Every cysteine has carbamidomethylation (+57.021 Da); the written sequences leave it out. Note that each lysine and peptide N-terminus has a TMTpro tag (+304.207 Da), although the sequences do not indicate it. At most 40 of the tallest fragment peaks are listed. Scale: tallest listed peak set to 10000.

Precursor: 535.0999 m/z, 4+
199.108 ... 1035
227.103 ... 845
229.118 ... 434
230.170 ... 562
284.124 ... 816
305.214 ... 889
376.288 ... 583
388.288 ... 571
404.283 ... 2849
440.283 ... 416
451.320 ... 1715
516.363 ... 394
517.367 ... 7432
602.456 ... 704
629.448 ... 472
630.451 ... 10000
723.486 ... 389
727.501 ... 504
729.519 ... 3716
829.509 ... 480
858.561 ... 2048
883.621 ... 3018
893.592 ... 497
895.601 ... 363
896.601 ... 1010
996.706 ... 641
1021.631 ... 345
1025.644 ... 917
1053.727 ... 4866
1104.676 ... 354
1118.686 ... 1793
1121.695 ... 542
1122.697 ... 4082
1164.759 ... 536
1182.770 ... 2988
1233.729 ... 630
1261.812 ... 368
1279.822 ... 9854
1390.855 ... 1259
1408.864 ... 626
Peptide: VLIVEPEGIKK
Chance of being right: 99%
Close rivals: none
Calculated mass: 2136.3704 Da; Error: +0.1 ppm; Explained intensity: 81%; Cleavages seen: 10 of 10; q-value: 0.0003; Observed mass: 2136.370 Da
Annotated peaks: y1 = 451.320, y2 = 883.621, y3 = 996.706, y4 = 1053.727, y5 = 1182.770, y6 = 1279.822, y7 = 1408.864, b1 = 404.283, b2 = 517.367, b3 = 630.451, b4 = 729.519, b5 = 858.561, y5-H2O = 1164.759, y6-H2O = 1261.812, y7-H2O = 1390.855, a1 = 376.288, a3 = 602.456, int(EP-CO) = 199.108, int(EP) = 227.103, int(VE) = 229.118, int(PEG) = 284.124, int(PEGIK) = 829.509, intact tag = 305.214

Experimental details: The biological source of the sample is Rattus norvegicus. Conditions of this sample: material: hippocampus; time: aged (70 weeks old at start); tmt mix: ethanol gavage and water gavage rats; fraction: 13. Protein cleavage by trypsin. The instrument used was Q Exactive HF.